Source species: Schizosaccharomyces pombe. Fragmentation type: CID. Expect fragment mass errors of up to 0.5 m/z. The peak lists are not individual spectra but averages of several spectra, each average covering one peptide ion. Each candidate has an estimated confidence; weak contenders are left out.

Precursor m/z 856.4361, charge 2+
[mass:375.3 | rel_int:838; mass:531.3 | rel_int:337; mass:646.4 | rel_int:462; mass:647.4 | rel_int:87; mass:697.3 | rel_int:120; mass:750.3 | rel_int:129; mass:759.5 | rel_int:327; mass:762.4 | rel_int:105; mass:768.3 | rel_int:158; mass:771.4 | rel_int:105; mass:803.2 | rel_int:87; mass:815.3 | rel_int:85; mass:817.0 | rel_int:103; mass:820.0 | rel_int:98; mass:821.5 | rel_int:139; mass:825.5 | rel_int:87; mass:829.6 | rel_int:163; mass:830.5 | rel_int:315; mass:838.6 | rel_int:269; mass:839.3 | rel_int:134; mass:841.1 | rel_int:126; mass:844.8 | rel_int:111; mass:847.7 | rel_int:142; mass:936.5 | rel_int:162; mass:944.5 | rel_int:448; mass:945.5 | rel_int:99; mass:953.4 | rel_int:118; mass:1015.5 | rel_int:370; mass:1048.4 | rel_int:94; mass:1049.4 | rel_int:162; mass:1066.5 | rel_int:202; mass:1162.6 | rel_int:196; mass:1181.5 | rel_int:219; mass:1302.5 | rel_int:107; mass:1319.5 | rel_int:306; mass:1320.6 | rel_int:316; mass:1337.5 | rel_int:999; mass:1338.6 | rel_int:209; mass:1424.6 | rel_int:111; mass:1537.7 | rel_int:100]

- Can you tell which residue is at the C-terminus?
  It is arginine (R).

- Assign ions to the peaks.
  m/z 1337.5: b(13)
m/z 375.3: y(3)
m/z 646.4: y(6)
m/z 944.5: y(9)
m/z 1015.5: y(10)
m/z 531.3: y(5)
m/z 759.5: y(7)
m/z 1320.6: b(13)-17
m/z 830.5: y(8)
m/z 1181.5: b(11)
m/z 1338.6: b(13)+i
m/z 1066.5: b(10)
m/z 1162.6: y(11)
m/z 1049.4: b(10)-17
m/z 768.3: b(7)
m/z 847.7: precursor-18^2
m/z 750.3: b(7)-18
m/z 697.3: b(6)
m/z 953.4: b(9)
m/z 1424.6: b(14)
m/z 762.4: y(14)-18^2
m/z 771.4: y(14)^2
m/z 1537.7: b(15)
m/z 945.5: y(9)+i
m/z 1048.4: b(10)-18
m/z 647.4: y(6)+i

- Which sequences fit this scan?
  {"GIYDTFANALDGVSLR": "99%"}

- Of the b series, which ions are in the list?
  b6, b7, b9, b10, b11, b13, b14 and b15.

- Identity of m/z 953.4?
  It is b(9) at m/z 953.4: the first 9 residues (GIYDTFANA), charge 1+.

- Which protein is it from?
  Pentafunctional AROM polypeptide (aro1, Q9P7R0), residues 1398 to 1413.

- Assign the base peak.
  Peak m/z 1337.5 -> b(13): the first 13 residues (GIYDTFANALDGV), charge 1+.